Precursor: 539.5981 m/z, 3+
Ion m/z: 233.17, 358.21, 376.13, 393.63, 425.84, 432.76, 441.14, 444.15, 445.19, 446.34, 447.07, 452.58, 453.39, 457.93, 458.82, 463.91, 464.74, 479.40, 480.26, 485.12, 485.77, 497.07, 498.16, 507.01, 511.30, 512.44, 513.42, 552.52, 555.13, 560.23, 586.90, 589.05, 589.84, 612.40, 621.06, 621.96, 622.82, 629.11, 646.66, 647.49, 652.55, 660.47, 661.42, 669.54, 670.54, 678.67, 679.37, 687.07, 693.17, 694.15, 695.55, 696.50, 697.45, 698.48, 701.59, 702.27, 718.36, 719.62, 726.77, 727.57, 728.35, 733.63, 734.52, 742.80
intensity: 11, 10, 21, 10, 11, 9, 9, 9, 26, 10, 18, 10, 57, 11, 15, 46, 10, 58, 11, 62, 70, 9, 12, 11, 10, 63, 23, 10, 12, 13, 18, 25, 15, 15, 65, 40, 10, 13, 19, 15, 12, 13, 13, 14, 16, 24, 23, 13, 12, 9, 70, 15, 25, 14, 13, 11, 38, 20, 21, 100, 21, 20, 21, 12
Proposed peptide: YPDHM[+15.9949]K[+4.0251]QHDFFK[+4.0251]
Est. probability: 99%
Calculated mass: 1615.7693 Da; Share of listed intensity explained: 21%; Cleavages seen: 6 of 11; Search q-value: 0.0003
Assigned peaks: {"y3": 445.19, "y4": 560.23, "y5": 697.45, "y7^2+": 479.40, "y11^2+": 727.57, "b3": 376.13, "b9^2+": 586.90, "b3-H2O": 358.21, "a2": 233.17, "y3 iso1": 446.34, "y5 iso1": 698.48}

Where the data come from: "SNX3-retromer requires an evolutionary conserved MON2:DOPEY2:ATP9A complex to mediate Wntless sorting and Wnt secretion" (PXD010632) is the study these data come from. The sample comes from Homo sapiens. Conditions of this sample: strain: RPE-1; material: cell lysate; extract: GFP nanotrap immunoprecipitation; silac channels: GFP (light), GFP-SNX3 (medium), GFP-SNX12 (heavy). Digestion: trypsin. Mass spectrometer LTQ Orbitrap Velos, fragmentation CID. Fragment masses are of low resolution, good to about 0.5 m/z.